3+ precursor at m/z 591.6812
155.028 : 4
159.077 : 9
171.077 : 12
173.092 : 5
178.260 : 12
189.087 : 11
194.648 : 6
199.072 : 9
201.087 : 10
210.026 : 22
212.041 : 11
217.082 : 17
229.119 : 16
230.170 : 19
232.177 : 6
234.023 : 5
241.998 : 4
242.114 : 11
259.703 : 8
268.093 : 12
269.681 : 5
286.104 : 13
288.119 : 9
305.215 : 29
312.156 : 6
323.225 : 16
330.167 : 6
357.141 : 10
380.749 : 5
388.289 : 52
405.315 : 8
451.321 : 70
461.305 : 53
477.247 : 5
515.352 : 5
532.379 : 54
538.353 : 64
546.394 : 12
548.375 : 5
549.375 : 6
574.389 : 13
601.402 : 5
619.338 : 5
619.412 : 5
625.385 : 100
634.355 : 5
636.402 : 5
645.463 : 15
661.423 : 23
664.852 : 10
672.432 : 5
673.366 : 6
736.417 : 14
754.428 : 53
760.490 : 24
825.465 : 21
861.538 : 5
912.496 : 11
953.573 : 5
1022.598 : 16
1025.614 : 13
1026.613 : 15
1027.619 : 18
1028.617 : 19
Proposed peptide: VK(+304.21)IDTSAESSK(+304.21)
Confidence: confident
Elemental formula: C64[13C]14H135N15[15N]4O26; Backbone bonds with an ion: 9 of 10; Taxon: Mus musculus; Measured neutral mass: 1772.022 Da
Annotation: 159.077 int. SA; 171.077 int. TS-H2O; 173.092 int. AE-CO; 189.087 int. TS; 199.072 int. DT-H2O; 201.087 int. AE; 217.082 int. DT; 229.119 int. ID; 269.681 y2²⁺; 288.119 int. SAE; 305.215 tag ion; 312.156 int. IDT-H2O; 330.167 int. IDT; 380.749 b4²⁺; 451.321 y1; 515.352 b2-NH3; 532.379 b2; 538.353 y2; 546.394 int. K(+304.21)I; 625.385 y3; 645.463 b3; 661.423 int. K(+304.21)ID; 736.417 y4-H2O; 754.428 y4; 760.490 b4; 825.465 y5; 861.538 b5; 912.496 y6

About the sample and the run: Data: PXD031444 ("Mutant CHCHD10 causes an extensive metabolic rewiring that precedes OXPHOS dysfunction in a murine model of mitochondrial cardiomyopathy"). organism=Mus musculus. Sample details: material: heart. The sample was digested using trypsin. MS instrument: Orbitrap Fusion Lumos | fragmentation: HCD.